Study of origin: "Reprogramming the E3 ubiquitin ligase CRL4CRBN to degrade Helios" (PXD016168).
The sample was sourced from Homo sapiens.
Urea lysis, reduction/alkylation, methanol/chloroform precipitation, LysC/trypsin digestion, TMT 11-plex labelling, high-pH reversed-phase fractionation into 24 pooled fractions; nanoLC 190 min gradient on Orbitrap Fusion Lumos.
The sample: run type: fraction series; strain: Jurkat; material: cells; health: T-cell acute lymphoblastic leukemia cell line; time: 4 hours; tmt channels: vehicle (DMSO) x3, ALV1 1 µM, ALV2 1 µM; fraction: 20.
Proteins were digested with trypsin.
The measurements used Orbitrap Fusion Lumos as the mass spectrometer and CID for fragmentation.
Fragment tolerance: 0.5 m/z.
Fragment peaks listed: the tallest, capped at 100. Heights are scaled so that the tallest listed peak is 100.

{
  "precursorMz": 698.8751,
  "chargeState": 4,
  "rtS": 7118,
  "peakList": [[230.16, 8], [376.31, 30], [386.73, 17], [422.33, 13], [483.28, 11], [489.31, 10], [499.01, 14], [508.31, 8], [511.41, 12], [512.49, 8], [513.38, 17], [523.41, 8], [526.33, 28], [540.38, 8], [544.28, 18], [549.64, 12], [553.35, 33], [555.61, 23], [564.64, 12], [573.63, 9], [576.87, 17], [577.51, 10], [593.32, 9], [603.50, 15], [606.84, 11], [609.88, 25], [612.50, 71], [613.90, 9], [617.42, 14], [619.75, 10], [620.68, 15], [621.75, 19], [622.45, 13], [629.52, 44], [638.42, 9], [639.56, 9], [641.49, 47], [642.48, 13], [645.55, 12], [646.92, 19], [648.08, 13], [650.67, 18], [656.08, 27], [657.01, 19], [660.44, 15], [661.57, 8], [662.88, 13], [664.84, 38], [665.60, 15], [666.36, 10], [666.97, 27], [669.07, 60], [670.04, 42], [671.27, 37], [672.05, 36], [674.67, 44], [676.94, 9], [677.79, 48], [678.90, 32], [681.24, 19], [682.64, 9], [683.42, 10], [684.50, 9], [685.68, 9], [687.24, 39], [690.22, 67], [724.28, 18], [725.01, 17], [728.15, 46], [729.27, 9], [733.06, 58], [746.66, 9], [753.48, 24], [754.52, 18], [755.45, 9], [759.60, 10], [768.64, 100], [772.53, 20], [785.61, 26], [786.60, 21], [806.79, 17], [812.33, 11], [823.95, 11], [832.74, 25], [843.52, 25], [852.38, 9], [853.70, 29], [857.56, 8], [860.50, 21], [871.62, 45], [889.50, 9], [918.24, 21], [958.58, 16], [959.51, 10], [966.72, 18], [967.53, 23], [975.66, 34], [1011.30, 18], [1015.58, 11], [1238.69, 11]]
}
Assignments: 376.31: y1+, 508.31: b8++, 513.38: y2+ or b3+, 612.50: y15+++ or y9++, 641.49: b4+, 642.48: b4+ isotope, 664.84: b11++, 669.07: y10++, 674.67: y17+++, 733.06: y11++, 768.64: y12++, 772.53: b5+, 785.61: b13++, 832.74: y13++, 843.52: b6+, 889.50: y14++, 918.24: y15++, 958.58: b7+, 959.51: b7+ isotope, 975.66: y16++, 1011.30: y17++, 1015.58: b8+
Putative peptide: [TMT6plex]-ALVQMADGNQAQLAMSHLNGHK[TMT6plex]
Confidence in the match: 0.99
Competing matches: none
PTMs: a TMT 6/10/11-plex tag on the N-terminus and a TMT 6/10/11-plex tag on K22 | Molecular formula: C113[13C]8H200N34[15N]2O35S2 | Monoisotopic mass: 2791.4627 Da | Error: +3.1 ppm | Share of listed intensity explained: 33% | Cleavages seen: 11 of 21 | Cleavage: one end was not made by the enzyme | Residues whose order the peaks leave open: A1-Q4, A14-H21